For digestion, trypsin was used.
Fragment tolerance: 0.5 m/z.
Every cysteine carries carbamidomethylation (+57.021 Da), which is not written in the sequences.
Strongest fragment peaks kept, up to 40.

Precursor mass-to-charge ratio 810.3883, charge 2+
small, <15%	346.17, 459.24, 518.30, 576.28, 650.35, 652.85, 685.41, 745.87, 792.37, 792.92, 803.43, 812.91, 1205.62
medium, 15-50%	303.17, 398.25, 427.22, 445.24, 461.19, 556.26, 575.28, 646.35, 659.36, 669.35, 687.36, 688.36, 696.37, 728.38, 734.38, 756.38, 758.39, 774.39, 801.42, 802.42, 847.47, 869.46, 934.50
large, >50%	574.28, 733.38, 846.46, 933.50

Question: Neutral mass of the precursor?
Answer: Neutral mass: 1618.762 Da; formula: (m/z − 1.00728) × 2.

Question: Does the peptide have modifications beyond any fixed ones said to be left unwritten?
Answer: No, none.

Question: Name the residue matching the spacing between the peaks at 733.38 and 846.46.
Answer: The residue mass of leucine or isoleucine (L/I) is 113.08, which matches the gap of 113.08.

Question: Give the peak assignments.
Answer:
- 518.30: y4
- 646.35: y5 +Q
- 733.38: y6 +S
- 846.46: y7 +L
- 933.50: y8 +S
- 652.85: y11(2+) +EEI
- 696.37: y12(2+) +S
- 445.24: b4
- 574.28: b5 +E
- 687.36: b6 +I
- 774.39: b7 +S
- 427.22: b4-H2O
- 556.26: b5-H2O
- 669.35: b6-H2O
- 756.38: b7-H2O
- 869.46: b8-H2O
- 659.36: a6
- 801.42: prec-H2O(2+)
- 575.28: b5 isotope
- 688.36: b6 isotope
- 734.38: y6 isotope
- 847.47: y7 isotope
- 934.50: y8 isotope

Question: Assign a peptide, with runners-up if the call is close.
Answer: IDSEEISLSQDVER
Probability: 99%

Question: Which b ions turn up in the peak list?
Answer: b4, b5, b6 and b7.

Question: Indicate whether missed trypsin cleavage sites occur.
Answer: No missed sites.

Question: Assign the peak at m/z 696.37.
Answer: The annotation at m/z 696.37 is y12(2+), which stands for the last 12 residues (SEEISLSQDVER), charge 2+.